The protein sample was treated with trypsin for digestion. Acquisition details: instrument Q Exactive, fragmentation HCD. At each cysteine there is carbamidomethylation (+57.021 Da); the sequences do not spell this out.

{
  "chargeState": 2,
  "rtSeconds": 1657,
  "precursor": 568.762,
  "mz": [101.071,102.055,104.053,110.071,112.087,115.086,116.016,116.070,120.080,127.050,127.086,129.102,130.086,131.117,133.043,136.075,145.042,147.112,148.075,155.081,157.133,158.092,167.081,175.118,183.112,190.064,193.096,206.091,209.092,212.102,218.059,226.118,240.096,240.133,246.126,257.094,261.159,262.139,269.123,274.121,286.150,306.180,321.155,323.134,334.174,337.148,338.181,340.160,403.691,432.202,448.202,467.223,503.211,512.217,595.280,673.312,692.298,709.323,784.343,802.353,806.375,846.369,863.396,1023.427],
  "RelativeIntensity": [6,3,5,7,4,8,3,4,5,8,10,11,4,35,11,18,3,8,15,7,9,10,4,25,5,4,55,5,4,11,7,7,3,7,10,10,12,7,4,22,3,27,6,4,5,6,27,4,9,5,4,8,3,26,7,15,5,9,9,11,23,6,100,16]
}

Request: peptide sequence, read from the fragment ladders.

The precursor appears at m/z 568.762 with charge 2+; its neutral mass is 1135.509 Da.

y ions in order from the C-terminus, measured from water plus a proton (19.018):
y1 175.118: +156.100 = R
y2 338.181: +163.063 = Y
y3 467.223: +129.042 = E
y4 595.280: +128.057 = Q
y5 709.323: +114.043 = N
y6 806.375: +97.052 = P
y7 863.396: +57.021 = G
y8 1023.427: +160.031 = C(+57.02)
Difference between MH+ and the last y ion: 113.09 = L/I

For the matched peptide, ICGPNQEYR, the calculated mass is 1135.508 Da. The mass differences alone cannot distinguish L from I.

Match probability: 99%
Labelled peaks:
863.396 y7+
338.181 y2+
512.217 y8++
175.118 y1+
806.375 y6+
274.121 b2+
136.075 imm Y
1023.427 y8+
212.102 PN internal
133.043 imm C(cam)
246.126 a2+
127.086 GP-CO internal
158.092 y1-NH3+
403.691 y6++
709.323 y5+
467.223 y3+
218.059 CG internal
155.081 GP internal
595.280 y4+
101.071 imm Q
846.369 y7-NH3+
321.155 y2-NH3+
692.298 y5-NH3+
432.202 y7++
112.087 imm R-NH3
269.123 GPN internal
190.064 CG-CO internal
340.160 PNQ internal
503.211 y8-H2O++
102.055 imm E